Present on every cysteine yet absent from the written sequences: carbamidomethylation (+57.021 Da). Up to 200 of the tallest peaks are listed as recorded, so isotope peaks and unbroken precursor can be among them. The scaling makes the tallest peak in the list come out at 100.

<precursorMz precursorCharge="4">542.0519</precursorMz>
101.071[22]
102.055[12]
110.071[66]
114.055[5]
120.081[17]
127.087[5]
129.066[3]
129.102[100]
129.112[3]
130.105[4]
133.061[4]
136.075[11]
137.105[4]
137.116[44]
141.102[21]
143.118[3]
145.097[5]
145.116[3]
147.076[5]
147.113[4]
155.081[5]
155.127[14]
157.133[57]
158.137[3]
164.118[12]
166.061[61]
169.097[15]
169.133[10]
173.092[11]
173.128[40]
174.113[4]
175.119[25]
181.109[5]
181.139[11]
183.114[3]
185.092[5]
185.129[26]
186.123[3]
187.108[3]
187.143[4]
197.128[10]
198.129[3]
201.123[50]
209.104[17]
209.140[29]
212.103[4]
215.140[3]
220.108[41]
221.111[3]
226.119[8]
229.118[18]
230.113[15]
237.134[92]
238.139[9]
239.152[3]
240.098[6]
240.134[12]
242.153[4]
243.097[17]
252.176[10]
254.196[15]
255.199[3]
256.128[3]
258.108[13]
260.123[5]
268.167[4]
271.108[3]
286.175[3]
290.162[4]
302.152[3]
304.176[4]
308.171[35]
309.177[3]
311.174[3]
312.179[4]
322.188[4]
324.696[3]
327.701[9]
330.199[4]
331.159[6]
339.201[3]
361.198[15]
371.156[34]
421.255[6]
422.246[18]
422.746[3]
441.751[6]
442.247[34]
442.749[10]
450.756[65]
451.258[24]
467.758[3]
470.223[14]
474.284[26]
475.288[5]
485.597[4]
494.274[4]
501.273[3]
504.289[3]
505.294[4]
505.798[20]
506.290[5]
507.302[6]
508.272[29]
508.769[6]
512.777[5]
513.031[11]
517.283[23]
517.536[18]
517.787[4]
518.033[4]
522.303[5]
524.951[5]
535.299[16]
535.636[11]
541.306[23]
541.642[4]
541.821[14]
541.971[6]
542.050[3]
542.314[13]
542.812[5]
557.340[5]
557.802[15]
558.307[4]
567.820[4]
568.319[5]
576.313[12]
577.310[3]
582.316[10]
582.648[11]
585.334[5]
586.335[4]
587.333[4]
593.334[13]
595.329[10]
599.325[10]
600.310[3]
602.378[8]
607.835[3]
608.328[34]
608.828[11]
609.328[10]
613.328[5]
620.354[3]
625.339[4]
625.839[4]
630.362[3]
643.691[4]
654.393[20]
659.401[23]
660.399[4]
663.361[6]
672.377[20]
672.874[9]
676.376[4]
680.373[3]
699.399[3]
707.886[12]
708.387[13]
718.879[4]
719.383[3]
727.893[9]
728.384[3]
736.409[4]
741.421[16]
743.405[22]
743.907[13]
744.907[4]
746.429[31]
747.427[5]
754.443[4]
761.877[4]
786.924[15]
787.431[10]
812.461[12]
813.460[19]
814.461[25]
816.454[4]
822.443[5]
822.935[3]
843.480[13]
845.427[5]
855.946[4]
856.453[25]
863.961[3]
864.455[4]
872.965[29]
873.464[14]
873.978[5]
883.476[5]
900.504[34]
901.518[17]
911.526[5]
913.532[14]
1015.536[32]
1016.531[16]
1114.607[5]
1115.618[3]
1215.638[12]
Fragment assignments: 175.119 -> y1 +R; 361.198 -> y2 +W; 474.284 -> y3 +L; 602.378 -> y4 +K; 659.401 -> y5 +G; 330.199 -> y5++; 746.429 -> y6 +S; 843.480 -> y7 +P; 422.246 -> y7++; 900.504 -> y8 +G; 450.756 -> y8++; 1015.536 -> y9 +D; 508.272 -> y9++; 1114.607 -> y10 +V; 557.802 -> y10++; 1215.638 -> y11 +T; 608.328 -> y11++; 672.377 -> y12++ +K; 736.409 -> y13++ +Q; 786.924 -> y14++ +T; 524.951 -> y14+++; 872.965 -> y16++ +TA; 582.316 -> y16+++; 643.691 -> y18+++ +AI; 237.134 -> b2 +VH; 308.171 -> b3 +A; 421.255 -> b4 +I; 522.303 -> b5 +T; 593.334 -> b6 +A; 822.443 -> b8 +TQ; 883.476 -> y8-NH3; 441.751 -> y8-H2O++; 442.247 -> y8-NH3++; 599.325 -> y11-H2O++; 663.361 -> y12-H2O++; 727.893 -> y13-NH3++; 863.961 -> y16-H2O++; 290.162 -> b3-H2O; 504.289 -> b5-H2O; 676.376 -> b7-H2O; 517.283 -> b10-H2O++; 209.140 -> a2; 542.050 -> precursor++++; 127.087 -> int GP-CO; 145.097 -> int TA-CO; 155.081 -> int GP; 157.133 -> int AI-CO; 173.092 -> int TA; 173.128 -> int TV-CO; 181.109 -> int HA-CO; 183.114 -> int TV-H2O; 185.092 -> int PS; 185.129 -> int AI; 186.123 -> int GK; 187.143 -> int IT-CO; 197.128 -> int IT-H2O; 201.123 -> int TV; 209.104 -> int HA; 212.103 -> int TQ-H2O; 215.140 -> int IT; 230.113 -> int TQ; 268.167 -> int AIT-H2O; 286.175 -> int AIT; 322.188 -> int HAI; 101.071 -> Imm-Q; 110.071 -> Imm-H; 129.112 -> Imm-R; 158.137 -> int AI-CO iso1; 198.129 -> int IT-H2O iso1; 238.139 -> b2 iso1; 309.177 -> b3 iso1; 422.746 -> y7++ iso1; 442.749 -> y8-NH3++ iso1; 451.258 -> y8++ iso1; 475.288 -> y3 iso1; 508.769 -> y9++ iso1; 517.787 -> b10-H2O++ iso1; 558.307 -> y10++ iso1; 582.648 -> y16+++ iso1; 608.828 -> y11++ iso1; 609.328 -> y11++ iso2; 660.399 -> y5 iso1; 672.874 -> y12++ iso1; 747.427 -> y6 iso1; 787.431 -> y14++ iso1; 873.464 -> y16++ iso1; 1016.531 -> y9 iso1; 1115.618 -> y10 iso1
Candidate: VHAITATQKTVDGPSGKLWR (0.99)
PTMs: none; Chemical formula: C96H157N29O28; Mass error: +1.5 ppm; Intensity explained: 54%; Protein's organism: Homo sapiens; Neutral mass: 2164.178 Da

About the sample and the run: The sample comes from Homo sapiens. The experiment used HCD for fragmentation.